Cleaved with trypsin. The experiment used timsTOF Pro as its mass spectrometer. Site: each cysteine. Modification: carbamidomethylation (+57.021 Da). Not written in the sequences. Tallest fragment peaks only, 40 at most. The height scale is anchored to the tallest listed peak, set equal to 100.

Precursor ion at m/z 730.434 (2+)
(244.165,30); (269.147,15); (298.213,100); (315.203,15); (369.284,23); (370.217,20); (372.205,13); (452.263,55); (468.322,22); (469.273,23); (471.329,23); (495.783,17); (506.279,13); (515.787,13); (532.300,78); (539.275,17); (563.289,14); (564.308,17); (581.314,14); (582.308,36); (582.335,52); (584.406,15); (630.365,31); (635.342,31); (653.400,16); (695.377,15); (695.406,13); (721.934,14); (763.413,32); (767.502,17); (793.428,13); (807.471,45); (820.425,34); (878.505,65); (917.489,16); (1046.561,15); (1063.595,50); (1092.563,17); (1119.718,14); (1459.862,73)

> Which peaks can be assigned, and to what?
244.165 [y(2)], 298.213 [b(3)], 315.203 [y(3)], 452.263 [y(4)], 532.300 [y(10)++], 563.289 [y(5)-H2O], 581.314 [y(5)], 653.400 [b(7)], 721.934 [prec-NH3++], 807.471 [y(7)], 878.505 [y(8)], 1046.561 [y(10)-NH3], 1063.595 [y(10)], 1459.862 [prec]

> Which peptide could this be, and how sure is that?
LALVGQALIEHAPK 0.99